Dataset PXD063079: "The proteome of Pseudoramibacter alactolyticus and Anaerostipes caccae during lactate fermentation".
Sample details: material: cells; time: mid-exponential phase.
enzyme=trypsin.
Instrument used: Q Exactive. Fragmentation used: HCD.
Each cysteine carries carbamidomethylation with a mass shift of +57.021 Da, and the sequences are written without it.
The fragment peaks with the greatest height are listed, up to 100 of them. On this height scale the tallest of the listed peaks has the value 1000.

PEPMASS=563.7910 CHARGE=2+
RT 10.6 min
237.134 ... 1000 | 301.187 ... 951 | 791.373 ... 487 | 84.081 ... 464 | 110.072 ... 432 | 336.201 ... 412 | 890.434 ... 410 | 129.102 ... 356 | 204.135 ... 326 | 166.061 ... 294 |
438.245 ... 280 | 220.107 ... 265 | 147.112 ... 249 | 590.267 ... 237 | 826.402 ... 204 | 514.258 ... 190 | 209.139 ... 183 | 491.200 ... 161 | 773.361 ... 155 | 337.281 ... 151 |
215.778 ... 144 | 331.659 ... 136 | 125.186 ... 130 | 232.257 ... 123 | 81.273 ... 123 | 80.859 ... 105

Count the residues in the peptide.
Residues: 10.

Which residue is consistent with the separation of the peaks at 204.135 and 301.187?
A residue mass of 97.053, that of proline (P), matches the observed gap of 97.052.

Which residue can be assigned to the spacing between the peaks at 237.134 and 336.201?
The match is valine (V): gap 99.067, residue mass 99.068.

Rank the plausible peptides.
VHVHTDHPGK
Confidence: 0.99

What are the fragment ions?
84.081: immonium K-NH3
110.072: immonium H
129.102: y(1)-H2O
147.112: y(1)
204.135: y(2)
209.139: a(2)
237.134: b(2)
301.187: y(3)
336.201: b(3)
438.245: y(4)
491.200: int(HTDH)
514.258: y(9)++
773.361: y(7)-H2O
791.373: y(7)
826.402: b(7)
890.434: y(8)

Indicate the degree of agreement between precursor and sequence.
Taking 563.7912 as the calculated m/z, the error equals -0.4 ppm.

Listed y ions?
y1, y2, y3, y4, y7, y8 and y9.

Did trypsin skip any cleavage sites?
The peptide contains none.